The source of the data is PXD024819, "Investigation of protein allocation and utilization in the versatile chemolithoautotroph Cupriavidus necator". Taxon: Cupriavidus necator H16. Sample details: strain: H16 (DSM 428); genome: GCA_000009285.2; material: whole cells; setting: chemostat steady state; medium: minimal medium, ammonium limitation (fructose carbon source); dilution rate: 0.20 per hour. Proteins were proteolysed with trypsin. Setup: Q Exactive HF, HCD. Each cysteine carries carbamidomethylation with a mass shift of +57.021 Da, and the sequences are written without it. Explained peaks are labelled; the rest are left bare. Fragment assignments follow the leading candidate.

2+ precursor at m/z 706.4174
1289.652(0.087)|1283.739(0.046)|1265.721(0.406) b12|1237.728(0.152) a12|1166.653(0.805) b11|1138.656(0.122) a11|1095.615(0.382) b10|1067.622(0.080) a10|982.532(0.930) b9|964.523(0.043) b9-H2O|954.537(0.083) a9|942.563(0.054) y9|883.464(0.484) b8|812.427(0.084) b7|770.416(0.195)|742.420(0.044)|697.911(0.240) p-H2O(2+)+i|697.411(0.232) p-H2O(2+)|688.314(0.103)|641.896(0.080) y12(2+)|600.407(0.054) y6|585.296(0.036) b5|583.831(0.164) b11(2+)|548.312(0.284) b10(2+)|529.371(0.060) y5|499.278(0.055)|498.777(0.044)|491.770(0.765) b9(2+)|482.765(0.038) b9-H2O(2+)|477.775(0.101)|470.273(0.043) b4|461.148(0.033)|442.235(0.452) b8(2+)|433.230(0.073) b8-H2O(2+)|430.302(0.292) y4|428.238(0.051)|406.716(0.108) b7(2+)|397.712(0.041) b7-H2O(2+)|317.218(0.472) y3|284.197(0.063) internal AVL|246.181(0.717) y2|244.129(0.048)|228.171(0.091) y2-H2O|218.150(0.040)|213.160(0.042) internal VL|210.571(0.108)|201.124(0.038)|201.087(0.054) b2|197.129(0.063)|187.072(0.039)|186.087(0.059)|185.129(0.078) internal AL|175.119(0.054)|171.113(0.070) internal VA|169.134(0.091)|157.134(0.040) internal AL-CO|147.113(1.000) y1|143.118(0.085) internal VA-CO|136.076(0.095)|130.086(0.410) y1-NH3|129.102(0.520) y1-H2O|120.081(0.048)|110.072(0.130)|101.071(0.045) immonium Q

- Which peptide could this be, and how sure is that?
  EALRDQVAVLAVK
Confidence: 0.99

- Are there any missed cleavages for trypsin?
  1: after R4.